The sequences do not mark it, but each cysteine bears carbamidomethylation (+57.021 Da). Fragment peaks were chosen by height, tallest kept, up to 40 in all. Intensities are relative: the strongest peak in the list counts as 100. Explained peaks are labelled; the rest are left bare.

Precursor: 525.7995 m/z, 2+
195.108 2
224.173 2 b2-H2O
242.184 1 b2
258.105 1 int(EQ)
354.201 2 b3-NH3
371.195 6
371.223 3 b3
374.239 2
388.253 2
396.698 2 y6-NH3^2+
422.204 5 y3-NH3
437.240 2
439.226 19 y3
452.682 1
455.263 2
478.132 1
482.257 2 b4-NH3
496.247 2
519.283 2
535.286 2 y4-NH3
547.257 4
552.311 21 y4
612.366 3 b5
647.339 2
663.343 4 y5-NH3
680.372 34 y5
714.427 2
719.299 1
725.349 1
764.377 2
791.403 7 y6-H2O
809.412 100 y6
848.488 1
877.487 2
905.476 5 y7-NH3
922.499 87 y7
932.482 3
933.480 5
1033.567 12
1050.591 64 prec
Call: KLEQLYTR
P(correct): 99%
Not ruled out: none in contention
Modifications: none
Molecular formula: C47H79N13O14
Theoretical neutral mass: 1049.5869 Da
Precursor mass error: -2.4 ppm
Explained intensity: 87%
Cleavages seen: 5 of 7
Precursor neutral mass: 1049.584 Da

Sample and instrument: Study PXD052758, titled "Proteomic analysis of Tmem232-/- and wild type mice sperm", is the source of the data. Sample from Mus musculus. Recorded for this sample: material: sperm from caudal epididymis; time: 8 weeks old; multiplexed genotypes: Tmem232 knockout and wild type. The proteins had been digested by trypsin. Instrument | timsTOF Pro. Fragment peaks have been charge-reduced to 1+ wherever their charge could be determined.